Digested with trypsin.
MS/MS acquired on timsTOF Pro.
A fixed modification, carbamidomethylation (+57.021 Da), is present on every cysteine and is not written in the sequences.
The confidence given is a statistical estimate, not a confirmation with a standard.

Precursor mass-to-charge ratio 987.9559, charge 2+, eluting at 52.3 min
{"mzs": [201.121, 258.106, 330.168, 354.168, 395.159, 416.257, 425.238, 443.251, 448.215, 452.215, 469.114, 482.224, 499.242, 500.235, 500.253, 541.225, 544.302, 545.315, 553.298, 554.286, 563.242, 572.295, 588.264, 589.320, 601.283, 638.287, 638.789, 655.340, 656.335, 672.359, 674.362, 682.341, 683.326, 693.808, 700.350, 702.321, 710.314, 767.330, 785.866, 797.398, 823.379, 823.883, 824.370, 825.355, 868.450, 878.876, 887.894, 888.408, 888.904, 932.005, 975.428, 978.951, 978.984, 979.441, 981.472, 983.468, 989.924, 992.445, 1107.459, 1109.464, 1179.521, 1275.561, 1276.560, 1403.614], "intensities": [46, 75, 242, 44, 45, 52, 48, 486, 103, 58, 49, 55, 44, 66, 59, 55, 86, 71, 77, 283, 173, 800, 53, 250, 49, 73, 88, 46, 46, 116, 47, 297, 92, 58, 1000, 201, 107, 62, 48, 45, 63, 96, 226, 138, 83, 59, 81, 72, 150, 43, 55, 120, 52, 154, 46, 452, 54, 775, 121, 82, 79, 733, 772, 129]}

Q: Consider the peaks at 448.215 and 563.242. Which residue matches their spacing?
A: Observed difference: 115.027. Matching residue: aspartate (D). Residue mass: 115.027.

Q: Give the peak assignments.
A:
- b2, 201.121
- int EQ, 258.106
- b3, 330.168
- b4-H2O, 425.238
- b4, 443.251
- y4, 448.215
- int PADPA, 452.215
- int ELEQ, 500.235
- a5, 544.302
- b5-H2O, 554.286
- y5, 563.242
- b5, 572.295
- y12 2+, 638.287
- y12 2+ 13C, 638.789
- a6, 672.359
- b6-H2O, 682.341
- b6-NH3, 683.326
- y13-NH3 2+, 693.808
- b6, 700.350
- y13 2+, 702.321
- y6, 710.314
- b7, 797.398
- y15 2+, 823.379
- y15 2+ 13C, 823.883
- b8, 868.450
- y16-H2O 2+, 878.876
- y16 2+, 887.894
- y9-NH3, 975.428
- precursor-H2O 2+, 978.951
- precursor-NH3 2+, 979.441
- b9, 983.468
- y9, 992.445
- y10, 1107.459
- y12, 1275.561
- y12 13C, 1276.560
- y13, 1403.614

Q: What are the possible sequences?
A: TVELEQPADPANFDSDAR
Chance of being right: 0.99

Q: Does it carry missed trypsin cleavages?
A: None.